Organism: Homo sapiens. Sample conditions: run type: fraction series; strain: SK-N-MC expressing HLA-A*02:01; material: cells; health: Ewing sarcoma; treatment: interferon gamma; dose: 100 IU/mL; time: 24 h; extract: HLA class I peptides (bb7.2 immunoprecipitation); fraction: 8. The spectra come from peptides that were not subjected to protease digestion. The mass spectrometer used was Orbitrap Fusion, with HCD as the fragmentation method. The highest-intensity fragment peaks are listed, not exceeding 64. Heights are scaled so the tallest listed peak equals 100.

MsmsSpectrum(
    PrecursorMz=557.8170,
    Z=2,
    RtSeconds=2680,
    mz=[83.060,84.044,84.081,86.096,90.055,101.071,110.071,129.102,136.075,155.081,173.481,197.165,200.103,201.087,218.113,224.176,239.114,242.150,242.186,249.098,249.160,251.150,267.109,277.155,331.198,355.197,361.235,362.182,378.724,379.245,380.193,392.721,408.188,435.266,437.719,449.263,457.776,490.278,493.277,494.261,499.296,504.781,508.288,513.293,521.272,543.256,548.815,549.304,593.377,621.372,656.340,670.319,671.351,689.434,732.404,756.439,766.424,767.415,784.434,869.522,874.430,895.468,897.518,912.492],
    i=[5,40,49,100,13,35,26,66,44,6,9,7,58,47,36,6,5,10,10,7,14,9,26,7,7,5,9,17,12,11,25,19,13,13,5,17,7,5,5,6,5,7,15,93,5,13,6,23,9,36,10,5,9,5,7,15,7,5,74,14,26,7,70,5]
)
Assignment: KLHEIYIQA, near certain
Chemical formula: C52H83N13O14; Theoretical neutral mass: 1113.6182 Da; Precursor error: +1.1 ppm; Intensity explained: 82%; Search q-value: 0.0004; Source protein: Protocadherin gamma-C3 (PCDHGC3, Q9UN70); Organism: Homo sapiens; Measured neutral mass: 1113.619 Da; Residues the ladder does not order: K1-L2
Identified fragments: 84.044 -> Imm-E-H2O | 84.081 -> Imm-K-NH3 | 86.096 -> Imm-L/I | 90.055 -> y1 | 101.071 -> Imm-Q | 110.071 -> Imm-H | 136.075 -> Imm-Y | 200.103 -> y2-H2O | 201.087 -> y2-NH3 | 218.113 -> y2 | 224.176 -> b2-H2O | 239.114 -> int HE-CO | 242.150 -> int IQ | 242.186 -> b2 | 249.098 -> int HE-H2O | 249.160 -> int IY-CO | 251.150 -> int LH | 267.109 -> int HE | 277.155 -> int IY | 331.198 -> y3 | 361.235 -> b3-H2O | 362.182 -> int LHE-H2O | 379.245 -> b3 | 380.193 -> int LHE | 392.721 -> b6(2+) | 449.263 -> b7(2+) | 490.278 -> b4-H2O | 493.277 -> int LHEI | 494.261 -> y4 | 504.781 -> b8-NH3(2+) | 508.288 -> b4 | 513.293 -> b8(2+) | 543.256 -> int HEIY | 548.815 -> precursor-H2O(2+) | 549.304 -> precursor-NH3(2+) | 593.377 -> a5 | 621.372 -> b5 | 756.439 -> a6 | 766.424 -> b6-H2O | 767.415 -> b6-NH3 | 784.434 -> b6 | 869.522 -> a7 | 897.518 -> b7